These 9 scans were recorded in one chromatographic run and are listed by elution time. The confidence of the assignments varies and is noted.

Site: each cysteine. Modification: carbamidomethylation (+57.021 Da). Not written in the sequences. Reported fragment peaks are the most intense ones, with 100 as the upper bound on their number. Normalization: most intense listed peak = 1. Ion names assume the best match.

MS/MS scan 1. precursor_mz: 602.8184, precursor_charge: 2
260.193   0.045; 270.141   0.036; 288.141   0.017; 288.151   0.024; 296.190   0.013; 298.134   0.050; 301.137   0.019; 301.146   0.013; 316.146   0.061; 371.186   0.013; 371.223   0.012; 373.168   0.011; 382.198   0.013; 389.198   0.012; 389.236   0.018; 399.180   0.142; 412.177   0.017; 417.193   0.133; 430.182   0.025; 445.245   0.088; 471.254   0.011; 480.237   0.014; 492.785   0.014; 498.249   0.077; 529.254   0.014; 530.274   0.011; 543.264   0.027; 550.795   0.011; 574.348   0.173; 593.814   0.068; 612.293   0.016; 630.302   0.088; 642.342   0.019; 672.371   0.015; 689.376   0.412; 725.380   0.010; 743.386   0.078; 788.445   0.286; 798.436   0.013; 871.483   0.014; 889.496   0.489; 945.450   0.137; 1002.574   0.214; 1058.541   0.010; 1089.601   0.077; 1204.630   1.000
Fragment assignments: {"260.19": "y2 +IK", "389.24": "y3 +E", "574.35": "y5 +GK", "689.38": "y6 +D", "788.45": "y7 +V", "889.50": "y8 +T", "445.25": "y8++", "1002.57": "y9 +I", "1089.60": "y10 +S", "316.15": "b3 +DSI", "417.19": "b4 +T", "945.45": "b9", "1058.54": "b10 +I", "371.22": "y3-H2O", "871.48": "y8-H2O", "492.79": "y9-H2O++", "298.13": "b3-H2O", "399.18": "b4-H2O", "498.25": "b5-H2O", "288.15": "a3", "389.20": "a4", "593.81": "precursor-H2O++", "1204.63": "precursor", "301.15": "internal DGK", "373.17": "internal TVDG"}
Interpretation: DSITVDGKEIK
Confidence in the match: 99%

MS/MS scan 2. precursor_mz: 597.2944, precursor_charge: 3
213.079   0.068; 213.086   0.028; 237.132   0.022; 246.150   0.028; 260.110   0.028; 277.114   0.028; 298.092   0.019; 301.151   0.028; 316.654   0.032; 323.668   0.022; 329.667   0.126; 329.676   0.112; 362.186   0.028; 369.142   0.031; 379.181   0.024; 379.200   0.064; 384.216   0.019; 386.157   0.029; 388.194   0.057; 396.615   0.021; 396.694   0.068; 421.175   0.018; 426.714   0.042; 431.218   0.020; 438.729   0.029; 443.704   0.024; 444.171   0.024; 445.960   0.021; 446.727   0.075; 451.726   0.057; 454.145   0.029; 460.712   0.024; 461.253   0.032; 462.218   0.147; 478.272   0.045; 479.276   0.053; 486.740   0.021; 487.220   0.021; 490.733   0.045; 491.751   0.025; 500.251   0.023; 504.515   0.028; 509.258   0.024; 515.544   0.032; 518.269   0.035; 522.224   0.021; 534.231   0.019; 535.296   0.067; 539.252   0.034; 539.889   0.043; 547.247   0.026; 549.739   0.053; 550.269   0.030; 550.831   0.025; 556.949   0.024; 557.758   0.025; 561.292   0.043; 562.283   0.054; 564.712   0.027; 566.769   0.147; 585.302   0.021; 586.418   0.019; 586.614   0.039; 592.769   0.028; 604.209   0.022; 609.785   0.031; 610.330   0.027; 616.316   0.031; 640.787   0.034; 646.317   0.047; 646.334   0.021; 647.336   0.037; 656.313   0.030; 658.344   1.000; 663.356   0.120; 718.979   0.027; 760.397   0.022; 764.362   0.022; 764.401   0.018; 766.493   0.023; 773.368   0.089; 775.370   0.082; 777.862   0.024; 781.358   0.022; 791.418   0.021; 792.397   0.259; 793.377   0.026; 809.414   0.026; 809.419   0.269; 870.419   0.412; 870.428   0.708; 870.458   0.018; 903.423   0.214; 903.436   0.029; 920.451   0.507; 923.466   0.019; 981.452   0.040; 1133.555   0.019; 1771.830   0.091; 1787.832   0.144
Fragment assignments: {"246.15": "y2 +AR", "462.22": "y4 +TD", "561.29": "y5 +V", "658.34": "y6 +P", "329.68": "y6++", "773.37": "y7 +D", "870.43": "y8 +P", "379.20": "b3 +QLH", "478.27": "b4 +V", "535.30": "b5 +G", "663.36": "b6 +Q", "792.40": "b7 +E", "396.69": "b7++", "920.45": "b8 +Q", "509.26": "b9++ +P", "566.77": "b10++ +D", "426.71": "y8-H2O++", "981.45": "y9-NH3", "490.73": "y9-H2O++", "362.19": "b3-NH3", "461.25": "b4-NH3", "518.27": "b5-NH3", "646.33": "b6-NH3", "323.67": "b6-NH3++", "775.37": "b7-NH3", "388.19": "b7-NH3++", "903.44": "b8-NH3", "451.73": "b8-H2O++", "500.25": "b9-H2O++", "557.76": "b10-H2O++", "656.31": "b12-NH3++", "764.36": "b14-NH3++", "764.40": "a7", "213.09": "internal PD", "237.13": "internal HV"}
Interpretation: QLHVGQEQPDPVTDAR
Confidence in the match: 99%

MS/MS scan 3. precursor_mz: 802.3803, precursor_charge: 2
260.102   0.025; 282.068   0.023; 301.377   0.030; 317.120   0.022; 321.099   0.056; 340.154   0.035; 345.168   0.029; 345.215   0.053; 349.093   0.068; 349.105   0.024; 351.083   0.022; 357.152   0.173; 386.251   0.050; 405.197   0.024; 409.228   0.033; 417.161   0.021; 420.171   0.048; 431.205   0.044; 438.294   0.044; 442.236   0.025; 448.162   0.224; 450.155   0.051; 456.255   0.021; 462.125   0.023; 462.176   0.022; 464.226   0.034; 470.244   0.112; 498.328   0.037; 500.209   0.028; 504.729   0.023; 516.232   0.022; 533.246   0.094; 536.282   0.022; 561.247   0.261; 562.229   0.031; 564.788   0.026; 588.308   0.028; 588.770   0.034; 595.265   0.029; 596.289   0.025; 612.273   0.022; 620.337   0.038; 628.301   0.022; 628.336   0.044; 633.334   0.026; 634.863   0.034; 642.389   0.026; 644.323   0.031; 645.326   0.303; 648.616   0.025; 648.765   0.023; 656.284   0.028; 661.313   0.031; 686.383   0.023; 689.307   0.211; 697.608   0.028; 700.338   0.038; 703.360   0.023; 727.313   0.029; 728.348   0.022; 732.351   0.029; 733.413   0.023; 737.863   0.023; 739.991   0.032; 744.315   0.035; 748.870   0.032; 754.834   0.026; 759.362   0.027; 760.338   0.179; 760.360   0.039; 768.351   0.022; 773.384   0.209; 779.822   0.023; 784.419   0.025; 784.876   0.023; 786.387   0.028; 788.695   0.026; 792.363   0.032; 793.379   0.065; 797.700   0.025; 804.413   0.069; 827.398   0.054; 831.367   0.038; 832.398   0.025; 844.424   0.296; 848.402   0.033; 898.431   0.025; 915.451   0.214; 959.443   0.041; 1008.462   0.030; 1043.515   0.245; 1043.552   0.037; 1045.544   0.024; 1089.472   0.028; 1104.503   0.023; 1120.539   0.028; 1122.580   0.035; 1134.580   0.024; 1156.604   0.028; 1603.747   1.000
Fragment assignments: {"345.22": "y3 +VAR", "588.31": "y5 +Q(+0.98)N", "645.33": "y6 +G", "773.38": "y7 +Q", "844.42": "y8 +A", "915.45": "y9 +A", "1043.52": "y10 +Q", "1156.60": "y11 +I", "628.34": "y12++ +V", "349.11": "b3 +MGC", "448.16": "b4 +V", "561.25": "b5 +I", "689.31": "b6 +Q", "760.34": "b7 +A", "831.37": "b8 +A", "959.44": "b9 +Q", "442.24": "y4-NH3", "628.30": "y6-NH3", "827.40": "y8-NH3", "898.43": "y9-NH3", "728.35": "y14-NH3++", "321.10": "a3", "420.17": "a4", "661.31": "a6", "732.35": "a7", "793.38": "precursor-H2O++", "1603.75": "precursor", "260.10": "internal CV"}
Interpretation: MGCVIQAAQGQ(+0.98)NVAR
Confidence in the match: 55%
Alternatives: MGCVIQAAQGQN(+0.98)VAR (prob. 40%)

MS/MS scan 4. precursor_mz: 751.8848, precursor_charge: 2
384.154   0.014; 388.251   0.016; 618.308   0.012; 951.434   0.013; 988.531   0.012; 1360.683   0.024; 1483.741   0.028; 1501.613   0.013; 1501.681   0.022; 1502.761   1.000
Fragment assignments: {"388.25": "y4", "618.31": "y6 +DD", "988.53": "y9 +EKL", "1360.68": "y13", "384.15": "b5-H2O", "1502.76": "precursor"}
Interpretation: AADSGIEKLDDLAGK
Confidence in the match: 90%

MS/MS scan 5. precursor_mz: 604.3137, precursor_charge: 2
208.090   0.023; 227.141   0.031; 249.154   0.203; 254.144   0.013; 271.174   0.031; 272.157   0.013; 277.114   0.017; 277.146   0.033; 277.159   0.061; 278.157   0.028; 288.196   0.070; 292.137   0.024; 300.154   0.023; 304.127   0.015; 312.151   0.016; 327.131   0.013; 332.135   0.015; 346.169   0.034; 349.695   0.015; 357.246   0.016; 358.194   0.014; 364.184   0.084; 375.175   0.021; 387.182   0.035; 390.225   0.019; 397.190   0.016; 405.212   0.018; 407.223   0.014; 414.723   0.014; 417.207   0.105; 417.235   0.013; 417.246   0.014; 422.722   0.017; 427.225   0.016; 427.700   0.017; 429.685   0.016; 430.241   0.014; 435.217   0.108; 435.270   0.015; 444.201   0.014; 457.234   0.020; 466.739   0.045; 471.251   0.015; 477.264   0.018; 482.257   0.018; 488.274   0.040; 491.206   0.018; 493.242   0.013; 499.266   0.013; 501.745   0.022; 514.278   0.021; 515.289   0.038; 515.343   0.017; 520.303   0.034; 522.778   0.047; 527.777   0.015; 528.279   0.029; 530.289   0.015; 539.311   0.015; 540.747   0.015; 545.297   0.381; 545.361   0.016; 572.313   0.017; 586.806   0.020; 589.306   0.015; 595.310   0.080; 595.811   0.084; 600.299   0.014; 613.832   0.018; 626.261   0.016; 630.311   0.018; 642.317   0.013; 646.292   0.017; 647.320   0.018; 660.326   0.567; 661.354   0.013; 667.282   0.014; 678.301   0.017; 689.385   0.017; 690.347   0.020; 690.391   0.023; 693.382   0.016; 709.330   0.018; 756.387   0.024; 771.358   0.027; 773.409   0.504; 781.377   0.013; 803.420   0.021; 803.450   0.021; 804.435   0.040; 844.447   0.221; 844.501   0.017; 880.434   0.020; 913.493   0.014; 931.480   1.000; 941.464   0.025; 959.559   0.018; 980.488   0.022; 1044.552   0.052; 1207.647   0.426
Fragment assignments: {"288.20": "y2 +LR", "417.25": "y3 +E", "488.27": "y4 +A", "545.30": "y5 +G", "660.33": "y6 +D", "773.41": "y7 +L", "844.45": "y8 +A", "422.72": "y8++", "931.48": "y9 +S", "1044.55": "y10 +L", "522.78": "y10++", "277.16": "b2 +YL", "364.18": "b3 +S", "435.22": "b4 +A", "271.17": "y2-NH3", "471.25": "y4-NH3", "528.28": "y5-NH3", "642.32": "y6-H2O", "756.39": "y7-NH3", "457.23": "y9-H2O++", "514.28": "y10-NH3++", "346.17": "b3-H2O", "417.21": "b4-H2O", "530.29": "b5-H2O", "249.15": "a2", "407.22": "a4", "595.31": "precursor-H2O++", "595.81": "precursor-NH3++", "272.16": "internal LSA", "300.15": "internal ALD", "387.18": "internal SALD"}
Interpretation: YLSALDGAELR
Confidence in the match: 99%

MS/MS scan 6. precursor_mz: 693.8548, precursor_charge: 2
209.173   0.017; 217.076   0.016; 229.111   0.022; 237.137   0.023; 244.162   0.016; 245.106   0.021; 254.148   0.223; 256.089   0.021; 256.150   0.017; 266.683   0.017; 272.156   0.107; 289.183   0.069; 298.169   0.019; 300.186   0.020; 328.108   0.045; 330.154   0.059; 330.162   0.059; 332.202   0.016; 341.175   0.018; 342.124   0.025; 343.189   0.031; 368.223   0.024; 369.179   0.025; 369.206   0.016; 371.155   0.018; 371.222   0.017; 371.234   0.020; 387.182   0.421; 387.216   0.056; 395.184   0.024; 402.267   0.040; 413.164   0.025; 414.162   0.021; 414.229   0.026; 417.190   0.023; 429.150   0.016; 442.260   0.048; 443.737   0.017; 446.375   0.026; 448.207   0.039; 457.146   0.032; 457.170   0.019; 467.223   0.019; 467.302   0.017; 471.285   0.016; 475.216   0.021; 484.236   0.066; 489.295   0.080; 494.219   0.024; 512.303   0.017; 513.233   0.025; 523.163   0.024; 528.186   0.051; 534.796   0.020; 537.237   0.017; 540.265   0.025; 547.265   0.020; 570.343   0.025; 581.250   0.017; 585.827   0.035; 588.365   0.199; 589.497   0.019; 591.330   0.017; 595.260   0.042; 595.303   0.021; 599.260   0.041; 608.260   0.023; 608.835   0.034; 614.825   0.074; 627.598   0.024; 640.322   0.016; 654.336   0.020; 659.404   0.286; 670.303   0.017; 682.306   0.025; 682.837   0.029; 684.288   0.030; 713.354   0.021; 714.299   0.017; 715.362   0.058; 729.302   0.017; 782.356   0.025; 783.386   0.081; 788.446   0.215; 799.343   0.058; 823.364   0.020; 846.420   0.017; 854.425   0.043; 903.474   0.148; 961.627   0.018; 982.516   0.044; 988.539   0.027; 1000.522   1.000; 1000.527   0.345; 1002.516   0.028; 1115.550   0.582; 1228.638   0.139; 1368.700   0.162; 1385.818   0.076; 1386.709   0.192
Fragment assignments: {"289.18": "y3 +AAK", "402.27": "y4 +L", "489.30": "y5 +S", "588.37": "y6 +V", "659.40": "y7 +A", "788.45": "y8 +E", "903.47": "y9 +D", "1000.53": "y10 +P", "1115.55": "y11 +D", "1228.64": "y12 +L", "614.83": "y12++", "272.16": "b3 +GTL", "387.18": "b4 +D", "484.24": "b5 +P", "599.26": "b6 +D", "799.34": "b8 +EA", "471.29": "y5-H2O", "443.74": "y9-NH3++", "982.52": "y10-H2O", "254.15": "b3-H2O", "369.18": "b4-H2O", "581.25": "b6-H2O", "244.16": "a3", "330.16": "internal TLD", "413.16": "internal PDEA"}
Interpretation: GTLDPDEAVSLAAK
Confidence in the match: 99%

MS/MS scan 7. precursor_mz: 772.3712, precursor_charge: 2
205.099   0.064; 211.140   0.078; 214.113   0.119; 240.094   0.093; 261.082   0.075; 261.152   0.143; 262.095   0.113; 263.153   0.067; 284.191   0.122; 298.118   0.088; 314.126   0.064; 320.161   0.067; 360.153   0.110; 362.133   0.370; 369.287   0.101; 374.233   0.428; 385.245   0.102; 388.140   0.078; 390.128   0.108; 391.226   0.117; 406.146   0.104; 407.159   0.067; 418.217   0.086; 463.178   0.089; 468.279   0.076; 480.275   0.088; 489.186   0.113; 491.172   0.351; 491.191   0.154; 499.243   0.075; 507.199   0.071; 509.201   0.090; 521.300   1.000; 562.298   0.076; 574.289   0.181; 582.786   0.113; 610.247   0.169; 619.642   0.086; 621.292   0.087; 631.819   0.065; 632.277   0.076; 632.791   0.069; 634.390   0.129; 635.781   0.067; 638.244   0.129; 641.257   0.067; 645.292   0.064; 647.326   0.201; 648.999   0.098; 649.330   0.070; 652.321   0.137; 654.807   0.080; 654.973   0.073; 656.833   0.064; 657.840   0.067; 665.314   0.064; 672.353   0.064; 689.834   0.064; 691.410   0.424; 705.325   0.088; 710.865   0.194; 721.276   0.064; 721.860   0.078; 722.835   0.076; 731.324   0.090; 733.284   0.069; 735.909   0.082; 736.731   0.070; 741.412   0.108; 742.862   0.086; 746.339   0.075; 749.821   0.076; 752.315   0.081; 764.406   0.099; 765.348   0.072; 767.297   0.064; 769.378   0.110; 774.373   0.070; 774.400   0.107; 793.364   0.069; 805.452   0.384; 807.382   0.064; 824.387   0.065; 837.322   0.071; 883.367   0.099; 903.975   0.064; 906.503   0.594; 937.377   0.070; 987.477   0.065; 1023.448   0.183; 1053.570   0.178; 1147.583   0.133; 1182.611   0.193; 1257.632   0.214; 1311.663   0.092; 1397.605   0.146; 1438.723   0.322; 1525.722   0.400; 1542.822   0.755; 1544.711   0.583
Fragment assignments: {"261.15": "y2 +NK", "374.23": "y3 +I", "521.30": "y4 +F", "634.39": "y5 +I", "691.41": "y6 +G", "805.45": "y7 +N", "906.50": "y8 +T", "1053.57": "y9 +F", "1182.61": "y10 +E", "1311.66": "y11 +E", "721.86": "y12++ +M", "362.13": "b3 +TME", "491.17": "b4 +E", "638.24": "b5 +F", "1023.45": "b9", "647.33": "y11-H2O++", "721.28": "b6-H2O", "205.10": "a2", "610.25": "a5", "390.13": "internal MEE"}
Interpretation: TMEEFTNGIFINK
Confidence in the match: 99%

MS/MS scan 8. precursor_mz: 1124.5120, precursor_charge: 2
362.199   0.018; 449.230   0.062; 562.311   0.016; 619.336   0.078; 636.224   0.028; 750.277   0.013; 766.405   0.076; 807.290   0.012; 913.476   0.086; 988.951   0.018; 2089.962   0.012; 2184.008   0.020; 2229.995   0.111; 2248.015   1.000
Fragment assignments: {"362.20": "y4", "449.23": "y5 +S", "562.31": "y6 +L", "619.34": "y7 +G", "766.41": "y8 +F", "913.48": "y9 +F", "2089.96": "y20", "636.22": "b6", "750.28": "b7 +N", "807.29": "b8 +G", "2248.02": "precursor"}
Interpretation: SANTDM(+15.99)NGENTAIFFGLSGTGK
Confidence in the match: 90%

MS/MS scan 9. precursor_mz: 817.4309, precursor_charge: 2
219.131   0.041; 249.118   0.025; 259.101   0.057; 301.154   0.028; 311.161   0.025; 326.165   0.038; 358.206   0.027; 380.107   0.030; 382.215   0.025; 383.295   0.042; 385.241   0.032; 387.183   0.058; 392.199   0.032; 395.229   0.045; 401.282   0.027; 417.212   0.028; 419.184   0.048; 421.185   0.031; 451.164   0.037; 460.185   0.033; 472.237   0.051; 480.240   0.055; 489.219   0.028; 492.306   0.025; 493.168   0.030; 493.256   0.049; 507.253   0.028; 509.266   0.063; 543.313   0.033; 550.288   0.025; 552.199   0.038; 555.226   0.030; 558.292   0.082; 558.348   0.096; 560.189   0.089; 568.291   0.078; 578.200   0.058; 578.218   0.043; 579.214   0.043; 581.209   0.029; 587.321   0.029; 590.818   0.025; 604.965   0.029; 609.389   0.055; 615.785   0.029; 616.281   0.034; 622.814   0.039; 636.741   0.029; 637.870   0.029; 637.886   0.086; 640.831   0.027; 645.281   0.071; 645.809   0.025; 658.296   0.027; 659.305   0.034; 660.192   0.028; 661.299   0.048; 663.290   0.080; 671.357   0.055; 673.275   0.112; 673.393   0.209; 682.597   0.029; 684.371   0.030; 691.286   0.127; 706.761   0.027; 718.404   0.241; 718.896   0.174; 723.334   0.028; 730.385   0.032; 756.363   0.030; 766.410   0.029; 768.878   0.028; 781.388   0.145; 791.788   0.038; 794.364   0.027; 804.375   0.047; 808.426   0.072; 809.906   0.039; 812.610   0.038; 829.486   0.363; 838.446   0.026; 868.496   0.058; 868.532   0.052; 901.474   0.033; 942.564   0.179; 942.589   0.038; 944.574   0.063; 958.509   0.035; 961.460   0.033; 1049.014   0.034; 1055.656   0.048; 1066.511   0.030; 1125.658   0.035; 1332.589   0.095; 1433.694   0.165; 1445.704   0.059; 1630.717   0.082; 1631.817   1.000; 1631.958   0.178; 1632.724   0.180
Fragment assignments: {"401.28": "y3 +LIR", "673.39": "y6 +NGT", "829.49": "y8 +GV", "942.56": "y9 +L", "1055.66": "y10 +I", "578.22": "b5", "691.29": "b6 +I", "804.38": "b7 +L", "259.10": "b2-H2O", "560.19": "b5-H2O", "673.28": "b6-H2O", "249.12": "a2", "663.29": "a6", "808.43": "precursor-NH3++"}
Interpretation: EFDGEILGVNGTLIR picked at isotope +1
Confidence in the match: 75%

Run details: The proteins underwent trypsin digestion.